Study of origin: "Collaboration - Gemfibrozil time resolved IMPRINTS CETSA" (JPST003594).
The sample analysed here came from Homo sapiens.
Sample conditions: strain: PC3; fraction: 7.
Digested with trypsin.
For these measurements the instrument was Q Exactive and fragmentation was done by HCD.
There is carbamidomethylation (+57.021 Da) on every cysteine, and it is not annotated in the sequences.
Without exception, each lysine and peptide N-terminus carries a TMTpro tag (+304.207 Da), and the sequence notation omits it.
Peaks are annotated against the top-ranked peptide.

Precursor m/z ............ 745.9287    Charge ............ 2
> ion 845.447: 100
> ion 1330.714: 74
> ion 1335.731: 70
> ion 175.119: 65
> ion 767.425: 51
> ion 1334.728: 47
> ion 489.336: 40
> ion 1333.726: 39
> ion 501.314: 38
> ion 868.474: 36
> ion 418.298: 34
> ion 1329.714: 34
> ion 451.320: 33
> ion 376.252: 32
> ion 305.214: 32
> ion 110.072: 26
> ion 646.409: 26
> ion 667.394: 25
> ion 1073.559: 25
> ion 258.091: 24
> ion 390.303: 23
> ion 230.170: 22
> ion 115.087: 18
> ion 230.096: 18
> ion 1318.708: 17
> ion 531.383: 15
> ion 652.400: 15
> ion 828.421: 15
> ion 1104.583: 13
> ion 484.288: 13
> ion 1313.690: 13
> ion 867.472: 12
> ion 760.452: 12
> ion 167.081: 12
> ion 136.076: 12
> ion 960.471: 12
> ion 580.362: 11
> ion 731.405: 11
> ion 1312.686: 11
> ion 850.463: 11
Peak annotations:
y1	175.119
y4	501.314
y6	731.405
y7	845.447
y8	960.471
y9	1073.559
b1	418.298
b2	531.383
b3	646.409
b4	760.452
b7	1104.583
y4-NH3	484.288
y7-NH3	828.421
a1	390.303
tag ion	305.214
Best match: IIN[Deamidated]NTENLVR
Assignment confidence: confident
Modifications: deamidation on N3
Matched intensity: 38%
Bond coverage: 7 of 9
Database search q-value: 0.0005
Neutral mass: 1489.843 Da
Order not shown by the fragments: T5-E6, L8-V9